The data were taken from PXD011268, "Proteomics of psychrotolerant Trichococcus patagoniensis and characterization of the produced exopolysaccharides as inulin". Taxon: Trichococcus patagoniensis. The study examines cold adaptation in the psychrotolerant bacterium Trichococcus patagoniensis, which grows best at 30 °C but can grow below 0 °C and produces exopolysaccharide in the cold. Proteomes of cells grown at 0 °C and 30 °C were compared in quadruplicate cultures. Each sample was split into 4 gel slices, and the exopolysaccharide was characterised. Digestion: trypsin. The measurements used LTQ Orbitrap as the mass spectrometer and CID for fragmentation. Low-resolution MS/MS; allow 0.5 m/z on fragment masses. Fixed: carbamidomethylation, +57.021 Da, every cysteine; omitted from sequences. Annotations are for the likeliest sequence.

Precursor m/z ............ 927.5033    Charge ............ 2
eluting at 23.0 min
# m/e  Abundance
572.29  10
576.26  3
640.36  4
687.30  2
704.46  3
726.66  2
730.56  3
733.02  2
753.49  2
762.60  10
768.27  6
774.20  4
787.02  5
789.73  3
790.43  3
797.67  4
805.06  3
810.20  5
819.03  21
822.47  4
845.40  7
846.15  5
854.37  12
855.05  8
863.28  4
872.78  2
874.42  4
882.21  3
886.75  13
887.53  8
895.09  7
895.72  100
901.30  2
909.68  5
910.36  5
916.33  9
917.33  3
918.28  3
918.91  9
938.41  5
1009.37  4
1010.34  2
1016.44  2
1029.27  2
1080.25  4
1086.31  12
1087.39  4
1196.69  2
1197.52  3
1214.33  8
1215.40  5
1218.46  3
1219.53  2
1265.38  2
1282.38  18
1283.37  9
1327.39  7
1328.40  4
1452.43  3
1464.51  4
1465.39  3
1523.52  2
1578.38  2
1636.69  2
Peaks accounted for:
572.29,y6
687.30,y7 +D
774.20,y8 +S
916.33,y10 +AA
1086.31,y12 +GI
1464.51,y15 +HLQ
768.27,b6
938.41,b8 +GI
1009.37,b9 +A
1080.25,b10 +A
1282.38,b12 +SD
1452.43,b14 +GI
1523.52,b15 +A
762.60,b15²⁺
1636.69,b16 +I
819.03,b16²⁺
1196.69,y13-H2O
1197.52,y13-NH3
1265.38,b12-NH3
910.36,a8
854.37,b17²⁺ or y17²⁺
917.33,y10 iso1
1010.34,b9 iso1
1087.39,y12 iso1
1283.37,b12 iso1
1465.39,y15 iso1
Interpretation: M(ox)KNHLQGIAASDGIAIAK
Est. probability: 99%
Mods: oxidation on M1 | Molecular formula: C79H136N24O25S | Precursor error: +4.9 ppm | Backbone bonds with an ion: 10 of 17 | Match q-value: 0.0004 | Source protein: Phosphoenolpyruvate-protein phosphotransferase (C8U37_10192, A0A2T5IR09) | Neutral mass: 1852.992 Da